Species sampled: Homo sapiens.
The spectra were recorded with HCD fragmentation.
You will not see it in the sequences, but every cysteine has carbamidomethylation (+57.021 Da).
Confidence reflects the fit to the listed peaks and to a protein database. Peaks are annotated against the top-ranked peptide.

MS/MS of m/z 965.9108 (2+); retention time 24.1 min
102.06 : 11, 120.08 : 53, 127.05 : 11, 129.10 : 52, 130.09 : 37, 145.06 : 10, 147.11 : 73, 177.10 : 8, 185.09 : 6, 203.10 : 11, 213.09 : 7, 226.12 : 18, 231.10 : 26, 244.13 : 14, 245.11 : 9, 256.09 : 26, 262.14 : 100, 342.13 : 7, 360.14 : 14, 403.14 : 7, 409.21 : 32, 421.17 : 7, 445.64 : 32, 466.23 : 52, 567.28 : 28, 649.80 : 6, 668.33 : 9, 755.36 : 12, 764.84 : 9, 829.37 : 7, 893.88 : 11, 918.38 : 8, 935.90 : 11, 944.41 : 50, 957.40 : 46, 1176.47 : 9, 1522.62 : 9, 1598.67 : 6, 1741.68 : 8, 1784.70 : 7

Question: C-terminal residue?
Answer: Lysine (K)

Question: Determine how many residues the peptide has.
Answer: The peptide has 16 residues.

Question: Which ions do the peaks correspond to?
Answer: 147.11 y1 +K, 262.14 y2 +D, 409.21 y3 +F, 466.23 y4 +G, 567.28 y5 +T, 668.33 y6 +T, 755.36 y7 +S, 649.80 y11(2+), 764.84 y13(2+) +TE, 829.37 y14(2+) +E, 893.88 y15(2+) +E, 145.06 b1 +[Carbamyl]-T, 403.14 b3 +EE, 918.38 b7, 1176.47 b9 +EE, 1522.62 b13, 1784.70 b15 +FD, 129.10 y1-H2O, 130.09 y1-NH3, 244.13 y2-H2O, 245.11 y2-NH3, 256.09 b2-H2O, 957.40 precursor-NH3(2+), 185.09 int TT-H2O, 203.10 int TT, 213.09 int ET-H2O, 231.10 int ET, 342.13 int EET-H2O, 360.14 int EET, 421.17 int TGFD, 102.06 Imm-E, 120.08 Imm-F

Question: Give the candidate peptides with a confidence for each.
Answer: [Carbamyl]-TEETEEREESTTGFDK (confidence 0.99)

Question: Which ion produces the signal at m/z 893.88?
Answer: The signal at m/z 893.88 is annotated y15(2+): the last 15 residues (EETEEREESTTGFDK), charge 2+.

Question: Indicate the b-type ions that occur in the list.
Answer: b1, b3, b7, b9, b13 and b15.